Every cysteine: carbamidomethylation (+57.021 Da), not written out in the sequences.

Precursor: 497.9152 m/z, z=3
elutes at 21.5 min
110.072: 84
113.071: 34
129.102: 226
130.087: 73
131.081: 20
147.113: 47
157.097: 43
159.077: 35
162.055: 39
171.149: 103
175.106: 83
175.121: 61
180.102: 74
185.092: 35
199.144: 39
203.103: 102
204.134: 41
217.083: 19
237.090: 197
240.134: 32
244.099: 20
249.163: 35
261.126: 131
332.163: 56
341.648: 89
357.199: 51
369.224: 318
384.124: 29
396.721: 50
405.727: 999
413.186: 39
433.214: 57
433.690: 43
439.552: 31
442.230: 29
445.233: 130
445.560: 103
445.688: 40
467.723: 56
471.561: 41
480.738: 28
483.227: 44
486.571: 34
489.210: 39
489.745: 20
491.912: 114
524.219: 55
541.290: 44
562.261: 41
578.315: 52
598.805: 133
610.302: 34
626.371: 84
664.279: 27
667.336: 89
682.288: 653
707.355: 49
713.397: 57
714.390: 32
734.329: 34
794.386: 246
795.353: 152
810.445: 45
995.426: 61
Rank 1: GTHDRDPSEKPPR
Match probability: 99%
Mods: none | Formula: C61H98N22O22 | Calculated mass: 1490.7226 Da | Error: +0.8 ppm | Share of listed intensity explained: 57% | Protein's organism: Homo sapiens
Assigned peaks: y1 175.121 | y3 369.224 | y4^2 249.163 | y5 626.371 | y6 713.397 | y6^2 357.199 | y7 810.445 | y7^2 405.727 | y9^2 541.290 | y10^2 598.805 | y11^2 667.336 | b2 159.077 | b6 682.288 | b6^2 341.648 | b8^2 433.690 | b9 995.426 | b10^2 562.261 | y7-H2O^2 396.721 | b6-H2O 664.279 | b9-H2O^2 489.210 | a2 131.081 | precursor-H2O^3 491.912 | int(PS-CO) 157.097 | int(PS) 185.092 | int(SE) 217.083 | int(PSEK) 442.230 | int(HDRD) 524.219 | Imm-H 110.072

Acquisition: Taxon: Homo sapiens. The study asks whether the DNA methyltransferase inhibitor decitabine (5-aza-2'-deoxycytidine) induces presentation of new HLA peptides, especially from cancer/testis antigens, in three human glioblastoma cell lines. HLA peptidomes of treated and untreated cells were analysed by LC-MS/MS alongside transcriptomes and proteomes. Fragmentation by HCD.